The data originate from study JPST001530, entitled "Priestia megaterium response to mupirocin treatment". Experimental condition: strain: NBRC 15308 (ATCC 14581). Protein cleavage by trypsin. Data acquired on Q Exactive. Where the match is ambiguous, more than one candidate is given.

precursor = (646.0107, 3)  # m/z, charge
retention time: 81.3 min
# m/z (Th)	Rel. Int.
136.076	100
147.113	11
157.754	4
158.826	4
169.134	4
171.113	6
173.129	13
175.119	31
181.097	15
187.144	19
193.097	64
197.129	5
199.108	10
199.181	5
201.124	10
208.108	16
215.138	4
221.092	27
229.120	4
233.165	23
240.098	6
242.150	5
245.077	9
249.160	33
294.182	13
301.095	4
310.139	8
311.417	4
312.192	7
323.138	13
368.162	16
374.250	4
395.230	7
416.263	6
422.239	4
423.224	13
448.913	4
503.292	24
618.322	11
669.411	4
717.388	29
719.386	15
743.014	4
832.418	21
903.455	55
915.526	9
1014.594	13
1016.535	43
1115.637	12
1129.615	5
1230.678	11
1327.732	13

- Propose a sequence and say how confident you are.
  GYFIQPTIIADVDEKAR
Estimated confidence: 99%
Alternative assignments: none

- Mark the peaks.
  136.076  imm. Y
193.097  a2
903.455  y8
1016.535  y9
175.119  y1
717.388  y6
221.092  b2
503.292  y4
832.418  y7
187.144  int. TI-CO
368.162  b3
719.386  y13-H2O++
181.097  int. PT-H2O
294.182  int. PTI-H2O
1327.732  y12
1230.678  y11
618.322  y5
199.108  int. PT
245.077  int. DE
312.192  int. PTI
171.113  int. PT-CO
242.150  int. IQ
1129.615  y10
197.129  int. TI-H2O
374.250  y3
215.138  int. TI

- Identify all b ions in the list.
  b2 and b3.

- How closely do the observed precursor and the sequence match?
  Calculated m/z: 646.0107; error: 0.0 ppm.

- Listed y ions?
  y1, y3, y4, y5, y6, y7, y8, y9, y10, y11 and y12.

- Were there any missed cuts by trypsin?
  1, namely after K15.